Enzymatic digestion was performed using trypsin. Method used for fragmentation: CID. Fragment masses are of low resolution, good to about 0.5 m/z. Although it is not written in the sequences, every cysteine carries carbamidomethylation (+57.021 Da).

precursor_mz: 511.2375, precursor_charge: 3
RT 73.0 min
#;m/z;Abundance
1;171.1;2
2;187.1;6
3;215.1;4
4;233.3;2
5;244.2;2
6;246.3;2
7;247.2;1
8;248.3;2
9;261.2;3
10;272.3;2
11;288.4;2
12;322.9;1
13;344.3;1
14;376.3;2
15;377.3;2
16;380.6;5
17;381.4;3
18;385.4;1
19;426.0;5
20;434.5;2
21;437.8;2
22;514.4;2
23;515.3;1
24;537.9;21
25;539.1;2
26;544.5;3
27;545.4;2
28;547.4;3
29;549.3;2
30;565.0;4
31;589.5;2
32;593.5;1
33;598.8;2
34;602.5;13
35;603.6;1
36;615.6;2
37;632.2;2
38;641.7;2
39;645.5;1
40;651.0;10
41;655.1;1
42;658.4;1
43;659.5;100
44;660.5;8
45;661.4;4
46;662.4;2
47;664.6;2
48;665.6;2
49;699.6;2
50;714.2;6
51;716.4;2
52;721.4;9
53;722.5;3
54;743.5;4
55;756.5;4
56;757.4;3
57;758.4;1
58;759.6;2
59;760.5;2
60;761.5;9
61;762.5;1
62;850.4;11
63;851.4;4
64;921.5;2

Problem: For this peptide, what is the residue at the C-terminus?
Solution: Arginine [R].

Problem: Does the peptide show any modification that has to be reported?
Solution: No, none to report.

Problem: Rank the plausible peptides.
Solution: DVNEAEDDLERAR [0.99]

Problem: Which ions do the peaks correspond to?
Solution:
187.1 a2
215.1 b2
246.3 y2
380.6 y6²⁺
537.9 y9²⁺
602.5 y10²⁺
659.5 y11²⁺

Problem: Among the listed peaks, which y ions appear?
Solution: y2, y6, y9, y10 and y11.

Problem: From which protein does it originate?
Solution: Uncharacterized protein (Bd2726, Q6MJP4, Bdellovibrio bacteriovorus), residues 516 to 528.

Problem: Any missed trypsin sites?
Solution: 1; cleavage was missed after R11.

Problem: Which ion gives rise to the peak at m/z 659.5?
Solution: Ion y11²⁺ is the peak at m/z 659.5: the last 11 residues (NEAEDDLERAR), charge 2+.